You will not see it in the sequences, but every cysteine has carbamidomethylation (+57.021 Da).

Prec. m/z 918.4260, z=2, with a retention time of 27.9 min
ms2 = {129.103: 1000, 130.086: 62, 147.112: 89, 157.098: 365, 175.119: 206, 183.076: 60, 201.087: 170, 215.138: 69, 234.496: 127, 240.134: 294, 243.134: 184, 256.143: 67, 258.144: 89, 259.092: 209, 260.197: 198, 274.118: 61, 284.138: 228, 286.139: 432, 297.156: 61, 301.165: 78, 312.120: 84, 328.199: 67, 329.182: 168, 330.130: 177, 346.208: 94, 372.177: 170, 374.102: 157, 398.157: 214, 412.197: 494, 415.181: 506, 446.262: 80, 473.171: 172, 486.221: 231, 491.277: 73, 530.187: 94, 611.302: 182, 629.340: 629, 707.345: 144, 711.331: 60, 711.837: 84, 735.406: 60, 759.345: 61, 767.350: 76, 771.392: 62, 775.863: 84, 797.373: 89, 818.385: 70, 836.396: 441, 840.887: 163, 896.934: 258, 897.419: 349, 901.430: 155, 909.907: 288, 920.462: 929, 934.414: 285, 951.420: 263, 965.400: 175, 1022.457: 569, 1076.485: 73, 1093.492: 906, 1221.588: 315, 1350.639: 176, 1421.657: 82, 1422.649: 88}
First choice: [+43.0058]-LEEAEKAADESERGMK
Reliability: 99%
Precursor error: +0.4 ppm; Matched intensity: 55%; Measured neutral mass: 1834.837 Da
Fragment annotation:
- y1, 147.112
- y4, 491.277
- y6, 707.345
- y7, 836.396
- y8, 951.420
- y9, 1022.457
- y10, 1093.492
- y11, 1221.588
- y11^2, 611.302
- y12, 1350.639
- y13, 1421.657
- y13^2, 711.331
- y14^2, 775.863
- b1, 157.098
- b2, 286.139
- b3, 415.181
- b4, 486.221
- y1-NH3, 130.086
- y7-H2O, 818.385
- y10-NH3, 1076.485
- y14-NH3^2, 767.350
- b7-NH3, 797.373
- a1, 129.103
- a2, 258.144
- precursor-NH3^2, 909.907
- int EA-H2O, 183.076
- int EA, 201.087
- int EE, 259.092
- int EEA-H2O, 312.120
- int AEK, 329.182
- int EEA, 330.130
- y13^2 iso1, 711.837
- y13 iso1, 1422.649

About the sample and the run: The sample was obtained from Homo sapiens. Sample details: material: lung tissue; clinical group: lung squamous cell carcinoma tumor; method: label-free LC-MS/MS, Q Exactive, basic reversed-phase fractionation; fraction: bRPLC fraction 10. Digestion enzyme: trypsin. Fragmentation = HCD.